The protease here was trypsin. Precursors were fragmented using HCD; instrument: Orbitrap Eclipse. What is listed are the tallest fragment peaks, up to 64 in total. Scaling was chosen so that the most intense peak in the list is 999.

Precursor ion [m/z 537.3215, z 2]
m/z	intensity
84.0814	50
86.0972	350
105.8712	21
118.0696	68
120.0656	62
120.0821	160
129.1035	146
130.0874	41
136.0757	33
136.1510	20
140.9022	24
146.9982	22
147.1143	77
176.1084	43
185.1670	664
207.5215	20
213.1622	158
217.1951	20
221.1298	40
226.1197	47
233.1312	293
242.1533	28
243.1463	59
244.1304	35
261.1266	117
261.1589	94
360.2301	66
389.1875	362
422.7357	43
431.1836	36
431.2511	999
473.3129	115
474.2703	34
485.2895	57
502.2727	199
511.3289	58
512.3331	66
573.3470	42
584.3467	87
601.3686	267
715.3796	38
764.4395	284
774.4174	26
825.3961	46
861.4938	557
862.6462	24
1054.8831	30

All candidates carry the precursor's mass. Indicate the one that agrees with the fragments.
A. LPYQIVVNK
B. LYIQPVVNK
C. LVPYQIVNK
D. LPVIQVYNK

Answer: C

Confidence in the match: firm
Peak labels:
84.08	Imm-K-NH3
86.10	Imm-L/I
129.10	y1-H2O+
130.09	y1-NH3+
136.08	Imm-Y
147.11	y1+
185.17	a2+
213.16	b2+
233.13	int. PY-CO
242.15	int. QI
243.15	y2-H2O+
244.13	y2-NH3+
261.13	int. PY
261.16	y2+
360.23	y3+
389.19	int. PYQ
422.74	y7-NH3++
431.25	y7++
473.31	y4+
502.27	int. PYQI
584.35	y5-NH3+
601.37	y5+
764.44	y6+
861.49	y7+